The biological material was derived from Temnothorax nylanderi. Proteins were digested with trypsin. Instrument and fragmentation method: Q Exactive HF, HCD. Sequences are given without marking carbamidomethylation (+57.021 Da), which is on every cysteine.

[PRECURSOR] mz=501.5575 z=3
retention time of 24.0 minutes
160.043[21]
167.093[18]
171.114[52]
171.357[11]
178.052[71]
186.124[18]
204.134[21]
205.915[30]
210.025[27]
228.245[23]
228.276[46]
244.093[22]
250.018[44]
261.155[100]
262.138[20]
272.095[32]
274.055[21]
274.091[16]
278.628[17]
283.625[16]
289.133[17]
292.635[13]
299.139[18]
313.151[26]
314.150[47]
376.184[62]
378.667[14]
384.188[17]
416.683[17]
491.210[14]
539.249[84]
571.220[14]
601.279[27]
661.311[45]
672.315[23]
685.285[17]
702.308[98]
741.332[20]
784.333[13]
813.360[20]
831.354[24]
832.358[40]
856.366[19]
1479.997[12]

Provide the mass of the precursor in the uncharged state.
The expression (m/z − 1.00728) × 3 evaluates to 1501.651 Da.

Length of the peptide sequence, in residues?
It contains 13 residues.

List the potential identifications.
CKPTNAEYYN(deam)GGK - secure, 98%

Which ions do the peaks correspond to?
204.134,y_2
261.155,y_3
376.184,y_4
539.249,y_5
702.308,y_6
831.354,y_7
289.133,b_2
601.279,b_5
672.315,b_6
186.124,y_2-H2O
685.285,y_6-NH3
784.333,b_7-NH3
313.151,PTN internal
384.188,PTNA internal

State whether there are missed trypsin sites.
It has none.

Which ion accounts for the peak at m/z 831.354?
That's y_7 at m/z 831.354, in other words the last 7 residues (EYYNGGK), charge 1+.